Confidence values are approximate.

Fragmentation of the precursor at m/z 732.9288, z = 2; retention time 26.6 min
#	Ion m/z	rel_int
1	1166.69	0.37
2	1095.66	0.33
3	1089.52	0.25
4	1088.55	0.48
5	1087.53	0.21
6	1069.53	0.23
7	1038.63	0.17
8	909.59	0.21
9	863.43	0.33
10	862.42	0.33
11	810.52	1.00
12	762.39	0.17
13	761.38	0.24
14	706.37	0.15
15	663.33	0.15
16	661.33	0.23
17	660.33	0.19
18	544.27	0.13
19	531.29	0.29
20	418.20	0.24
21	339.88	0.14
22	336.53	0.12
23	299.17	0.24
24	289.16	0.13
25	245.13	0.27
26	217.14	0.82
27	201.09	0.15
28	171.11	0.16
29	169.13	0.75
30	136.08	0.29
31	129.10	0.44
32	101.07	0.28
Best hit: GIQAGEVPVGAVIVR
Conf.: 90%
Monoisotopic mass: 1463.8460 Da; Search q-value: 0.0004; Protein: tRNA-specific adenosine deaminase (tadA, A0A4P9C608)
Labelled peaks: 810.52: y8 | 1166.69: y12 | 1095.66: y11 | 101.07: immonium Q | 299.17: b3 | 909.59: y9 | 1038.63: y10 | 171.11: b2
Probably co-isolated: IMAETLEKNAIDKSEYPQTTELENR [z=4] - 245.13: b2 | 289.16: y2 | 418.20: y3 | 531.29: y4 | 761.38: y6 | 862.42: y7 | 1087.53: y9

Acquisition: organism=Eubacterium maltosivorans. The sample: material: cells; medium: basal medium with 2.5 g/L peptone and 2.5 g/L yeast extract; time: late exponential phase. Peptides were produced with trypsin as the protease. Instrument: Orbitrap Exploris 480, HCD.